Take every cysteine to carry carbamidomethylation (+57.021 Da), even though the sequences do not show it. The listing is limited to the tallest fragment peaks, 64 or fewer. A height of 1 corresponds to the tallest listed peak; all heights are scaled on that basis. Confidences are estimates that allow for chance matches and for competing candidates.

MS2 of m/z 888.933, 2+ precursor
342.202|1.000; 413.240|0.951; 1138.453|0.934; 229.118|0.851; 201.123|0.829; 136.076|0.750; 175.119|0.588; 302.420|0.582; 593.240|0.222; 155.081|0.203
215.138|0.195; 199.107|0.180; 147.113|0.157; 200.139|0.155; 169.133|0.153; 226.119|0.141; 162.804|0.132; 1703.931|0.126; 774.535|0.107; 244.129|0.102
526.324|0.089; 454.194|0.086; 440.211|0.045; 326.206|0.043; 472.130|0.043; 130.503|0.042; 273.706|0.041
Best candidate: DIIAILGMDELSDEDK
Confidence in the match: 90%
Mods: none | Monoisotopic mass: 1775.8499 Da | Cleavages seen: 7 of 15 | Precursor neutral mass: 1775.851 Da | Residues whose order the peaks leave open: D1-I2, G7-L11, S12-D15
Peak labels: y1 (147.113) | a2 (201.123) | b2 (229.118) | y2-H2O (244.129) | b3 (342.202) | b4 (413.240) | b5 (526.324) | y5 (593.240) | y10 (1138.453)

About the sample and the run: The proteins underwent trypsin digestion. Source instrument: Q Exactive.